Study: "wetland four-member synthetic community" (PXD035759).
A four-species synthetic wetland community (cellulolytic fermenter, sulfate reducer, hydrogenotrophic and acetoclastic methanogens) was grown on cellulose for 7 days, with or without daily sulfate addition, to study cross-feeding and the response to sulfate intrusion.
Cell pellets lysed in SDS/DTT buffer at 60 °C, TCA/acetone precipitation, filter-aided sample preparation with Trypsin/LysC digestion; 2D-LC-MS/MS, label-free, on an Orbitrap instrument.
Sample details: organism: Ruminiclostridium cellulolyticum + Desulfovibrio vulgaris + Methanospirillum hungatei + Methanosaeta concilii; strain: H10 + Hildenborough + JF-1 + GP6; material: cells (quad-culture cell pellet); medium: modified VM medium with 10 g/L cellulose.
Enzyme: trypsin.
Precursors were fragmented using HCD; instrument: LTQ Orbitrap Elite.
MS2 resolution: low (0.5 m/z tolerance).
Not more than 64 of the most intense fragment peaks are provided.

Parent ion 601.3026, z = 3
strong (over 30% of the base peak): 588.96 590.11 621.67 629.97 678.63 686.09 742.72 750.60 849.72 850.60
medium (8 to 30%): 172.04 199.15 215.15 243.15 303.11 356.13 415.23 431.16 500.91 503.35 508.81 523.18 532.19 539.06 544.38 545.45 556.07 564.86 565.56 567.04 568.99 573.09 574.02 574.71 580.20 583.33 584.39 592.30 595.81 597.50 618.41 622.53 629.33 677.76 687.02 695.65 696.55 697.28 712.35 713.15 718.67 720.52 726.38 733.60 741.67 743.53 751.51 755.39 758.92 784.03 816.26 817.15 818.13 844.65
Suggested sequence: NGMEIIELM(+15.99)HDISRK [85%]; alternatively NGM(+15.99)EIIELMHDISRK [15%]
Too few site-determining ions to place the modification firmly.
Modified residues: oxidation on M9
Molecular formula: C75H128N22O25S2
Calculated monoisotopic mass: 1800.8862 Da
Matched intensity: 16%
Protein: ABC transporter related (Ccel_0855, B8I8J4)
Organism: Ruminiclostridium cellulolyticum
Fragment ions (first sequence):
b2	172.04
y2 or b3	303.11
y4	503.35
y9++	573.09
y5	618.41
y10++	629.33
y11++	686.09
y12++ or b13++	750.60
y6	755.39
y14++	844.65